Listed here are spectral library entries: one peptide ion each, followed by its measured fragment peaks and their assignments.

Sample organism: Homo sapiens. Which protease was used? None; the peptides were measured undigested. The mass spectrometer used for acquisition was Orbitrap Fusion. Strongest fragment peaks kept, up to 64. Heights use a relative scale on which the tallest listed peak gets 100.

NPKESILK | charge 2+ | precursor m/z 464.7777
```
129.1025[28.9] y1-H2O
130.0865[21.1] y1-NH3
147.1129[24.2] y1
173.4408[4.3]
184.1085[2.8] a2
195.0765[9.2] b2-NH3
201.1230[1.4] int. SI
212.1032[2.2] b2
226.1552[8.1] int. PK
236.1402[2.4]
242.1866[1.3] y2-H2O
260.1974[13.0] y2
264.1343[2.8]
278.1502[7.5]
306.1451[7.8]
312.1554[4.8] int. ESI-H2O
313.3732[1.5]
323.1711[2.5] b3-NH3
330.1664[5.9] int. ESI
344.1864[3.4]
355.1982[1.4] int. PKE
359.2299[1.3] y6²⁺
373.2792[1.6] y3
417.1725[1.4]
417.2483[1.4]
441.2420[1.3]
442.2305[3.0] int. PKES
443.2505[1.3] int. ESIL
452.2145[2.9] b4-NH3
456.2634[7.7] parent-NH3²⁺
458.2613[3.3] int. KESI
460.3137[7.5] y4
469.2405[4.6] b4
504.2086[1.6]
509.3055[1.4]
521.2373[4.1]
527.3170[2.8]
537.3040[5.9]
538.2625[2.9] b5-H2O
539.2468[6.0] b5-NH3
543.3519[1.4]
555.3141[11.1] int. PKESI
556.2723[8.7] b5
571.3451[9.4] y5-H2O
589.3562[33.0] y5
617.2933[2.8]
634.3207[2.8]
635.3038[2.5]
641.3602[2.8] a6
643.3693[1.8]
650.3871[1.9]
651.3478[5.5] b6-H2O
652.3334[1.6] b6-NH3
668.3975[10.0] int. PKESIL
669.3530[9.8] b6
699.4418[1.9] y6-H2O
717.4515[30.6] y6
765.4137[1.5] b7-NH3
782.4417[1.4] b7
797.4437[1.5]
814.5049[100.0] y7
870.4555[2.0]
870.5603[1.8]
928.5490[6.2] parent
```
Certainty: 99%

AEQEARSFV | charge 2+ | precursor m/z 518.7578
```
102.0548[14.0] Imm-E
110.0715[5.7]
118.0862[7.0] y1
120.0807[18.5] Imm-F
129.1022[13.8]
155.0815[12.1]
167.0556[12.3]
173.0922[39.7] a2
201.0871[17.6] b2
207.1129[6.5] int. SF-CO
211.1193[3.3]
235.1082[3.5] int. SF
239.0953[3.3]
241.0821[3.8]
257.1239[3.0]
258.1086[5.3] int. EQ
265.1542[3.4] y2
299.0619[43.7]
329.1459[4.8] b3
344.9763[8.6]
359.0284[5.4]
415.0372[7.9]
468.2205[6.8]
479.1884[8.9]
480.2567[4.1]
508.2880[10.0] y4
527.2571[2.9]
537.2407[3.4]
555.2526[11.2]
558.3026[3.7]
563.2931[3.2]
572.2802[5.3]
579.3254[53.1] y5
583.3935[22.9]
586.2961[5.2]
609.3003[6.2]
674.3265[8.7]
683.3104[4.4]
685.3279[8.0] b6
690.3583[9.2] y6-H2O
691.3527[3.7]
702.3207[14.2]
705.3683[13.7]
708.3682[69.2] y6
719.3483[11.4]
720.3315[4.0]
733.3640[8.1]
737.3588[10.9]
744.3654[7.2] a7
765.4019[3.2]
772.3602[7.8] b7
779.4040[4.3]
801.3831[4.4]
818.4159[50.1] y7-H2O
819.4012[33.9] y7-NH3
830.3793[2.8]
836.4273[100.0] y7
891.4302[9.2] a8
908.4493[6.6]
919.4302[5.0] b8
930.4298[3.0]
947.4591[10.8] y8-H2O
965.4712[3.8] y8
1036.5630[10.7]
```
Certainty: 99%

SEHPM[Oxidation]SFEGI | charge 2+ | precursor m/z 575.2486
```
102.0544[5.9] Imm-E
110.0711[26.5] Imm-H
120.0807[51.0] Imm-F
127.4662[3.5]
129.1024[16.1]
132.1017[73.3] y1
133.8199[4.1]
133.8277[3.6]
143.1178[100.0]
146.7383[3.5]
156.0764[4.2]
166.0866[4.1]
171.1129[10.3] y2-H2O
173.4405[34.4]
189.1237[73.0] y2
208.8204[4.8]
222.1481[4.7]
245.0956[20.4] int. PM[Oxidation]
254.1489[5.1]
264.4490[5.2]
277.1186[8.9] int. FE
298.7104[5.3]
314.1183[6.6] int. PM[Oxidation]S-H2O
314.6046[7.2]
314.6320[11.5]
314.6559[9.5]
314.6757[7.6]
318.1215[5.1]
319.1395[5.7]
332.1279[11.1] int. PM[Oxidation]S
336.1309[21.8] b3-H2O
354.1409[55.9] b3
379.2496[5.3]
393.6670[12.3]
402.6704[5.7]
413.2174[7.2]
418.8726[9.1]
418.9140[8.3]
418.9450[7.3]
443.5619[6.2]
451.1980[9.8] b4
461.1843[11.0]
479.1973[21.1] int. PM[Oxidation]SF
484.5167[6.0]
493.2788[5.6]
534.2332[11.4] b5-CH4SO
598.2291[29.9] b5
608.2385[25.5] int. PM[Oxidation]SFE
665.2590[8.8] int. PM[Oxidation]SFEG
667.2510[23.2] b6-H2O
685.2617[52.4] b6
768.3268[9.7] b7-CH4SO
804.3353[14.4] a7
814.3194[37.3] b7-H2O
832.3317[40.1] b7
866.3405[9.5]
869.3823[12.4]
873.9337[11.3]
874.0456[15.3]
897.3729[44.1] b8-CH4SO
917.9766[9.6]
954.3955[12.4] b9-CH4SO
961.3752[49.8] b8
1018.3947[41.9] b9
```
Certainty: 99%

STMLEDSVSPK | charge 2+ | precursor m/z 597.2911
```
101.0708[4.3]
104.0529[12.8] Imm-M
110.0715[3.6]
116.0708[3.6]
125.5776[2.0]
129.1025[35.9] y1-H2O
130.0867[16.7] y1-NH3
133.6135[2.4]
136.0760[5.2]
142.0754[2.2]
147.1135[14.6] y1
148.2917[2.7]
151.4273[2.5]
157.0978[2.2]
162.9610[2.3]
164.4521[2.5]
166.4192[2.1]
167.9230[2.4]
173.1288[2.6]
173.4424[62.4]
174.5569[2.8]
189.0879[7.1] b2
196.0615[4.1]
211.9150[2.5]
226.1197[3.8]
226.1553[3.0] y2-H2O
240.1346[9.6]
244.1666[14.5] y2
245.1322[3.0]
253.2881[3.0]
257.1616[5.5]
258.1460[13.8]
275.1721[4.0]
302.1178[3.8] b3-H2O
314.1867[4.0]
331.1989[11.6] y3
374.2422[4.7]
418.2440[8.9]
418.2794[5.9]
418.3124[4.0]
480.1704[6.9]
493.5045[5.5]
517.2996[6.3] y5
548.7714[17.8]
557.2814[100.0]
564.0162[4.6]
593.2543[5.6]
632.3303[6.4] y6
712.3331[17.3]
740.3242[33.7]
761.3723[19.0] y7
780.4237[5.9]
811.3954[50.9]
839.3920[77.1]
856.4205[9.4]
872.6622[7.4]
872.7582[7.0]
874.4526[27.6] y8
917.4825[7.4]
939.4617[22.3]
967.4522[45.0]
968.4421[21.8]
985.4655[5.9]
1005.4955[16.9] y9
```
Certainty: 99%

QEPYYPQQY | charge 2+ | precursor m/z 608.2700
```
101.0683[12.1]
115.0862[9.8]
129.0661[5.6]
129.1019[3.9]
136.0757[39.3] Imm-Y
165.0544[9.2]
173.4386[11.2]
173.4476[4.4]
182.0810[20.5] y1
183.1494[7.7]
195.0766[5.5]
212.1030[4.0]
213.0870[4.7]
226.1187[51.4]
230.1137[12.4] a2
233.1285[37.4]
240.0980[29.2] b2-H2O
241.0819[5.8] b2-NH3
247.1080[12.3]
257.1252[5.3]
258.1086[19.4] b2
261.1232[45.7]
278.1496[6.2]
292.1295[54.9] y2-H2O
293.1132[24.0] y2-NH3
310.1401[9.9] y2
337.1509[16.9] b3-H2O
338.1346[23.6] b3-NH3
341.2295[4.2]
354.1769[26.5] int. PQQ
355.1611[11.1] b3
376.1509[11.8]
389.1829[6.6] int. YPQ
395.2395[4.9]
396.1920[8.9]
404.1454[6.1]
420.1867[5.9] y3-H2O
421.1724[6.0] y3-NH3
421.9591[4.1]
422.0010[4.3]
422.0363[3.5]
424.1872[32.8] int. PYY
455.1929[5.0]
473.2039[15.7]
493.2611[3.9]
500.2133[19.6] b4-H2O
501.1984[20.0] b4-NH3
518.2240[22.1] b4
535.2515[23.2] y4
538.2698[3.5]
580.3931[100.0]
635.2816[13.8]
649.2994[4.5] int. PYYPQ
653.2921[6.8] a5
653.7815[4.1]
663.2802[27.8] b5-H2O
664.2690[3.7]
681.2877[38.5] b5
806.4430[4.0]
822.9353[4.1]
880.3666[5.8]
880.5027[4.2]
1016.5809[6.6]
1123.2905[4.9]
```
Certainty: 99%